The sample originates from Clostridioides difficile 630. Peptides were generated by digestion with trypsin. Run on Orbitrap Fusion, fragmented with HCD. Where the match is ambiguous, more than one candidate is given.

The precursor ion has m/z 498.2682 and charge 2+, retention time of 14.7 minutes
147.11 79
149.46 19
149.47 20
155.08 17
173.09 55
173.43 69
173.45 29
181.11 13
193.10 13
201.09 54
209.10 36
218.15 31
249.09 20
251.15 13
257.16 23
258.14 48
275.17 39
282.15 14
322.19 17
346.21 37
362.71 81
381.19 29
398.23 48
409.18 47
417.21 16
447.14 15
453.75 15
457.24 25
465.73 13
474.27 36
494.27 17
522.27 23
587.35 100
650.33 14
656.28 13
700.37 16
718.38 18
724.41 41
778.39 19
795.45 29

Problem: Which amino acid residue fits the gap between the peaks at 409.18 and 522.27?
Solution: The gap equals 113.09 and corresponds to leucine or isoleucine (L/I), which has a residue mass of 113.08.

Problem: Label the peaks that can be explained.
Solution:
mz,ion
147.11,y1 +K
218.15,y2 +A
275.17,y3 +G
346.21,y4 +A
474.27,y5 +Q
587.35,y6 +I
724.41,y7 +H
362.71,y7^2
795.45,y8 +A
398.23,y8^2
201.09,b2 +AE
409.18,b4 +AH
522.27,b5 +I
650.33,b6 +Q
778.39,b8 +AG
257.16,y3-H2O
258.14,y3-NH3
457.24,y5-NH3
453.75,y9-H2O^2
381.19,b8-NH3^2
173.09,a2
494.27,a5
181.11,internal AH-CO
209.10,internal AH
251.15,internal HI
322.19,internal AHI

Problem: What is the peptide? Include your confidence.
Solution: AEAHIQAGAK, probability 0.99

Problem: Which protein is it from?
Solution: Glyceraldehyde-3-phosphate dehydrogenase (gapA, Q181T9), residues 106 to 115.

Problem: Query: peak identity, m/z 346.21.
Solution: The identity of the m/z 346.21 peak is y4: the last 4 residues (AGAK), charge 1+.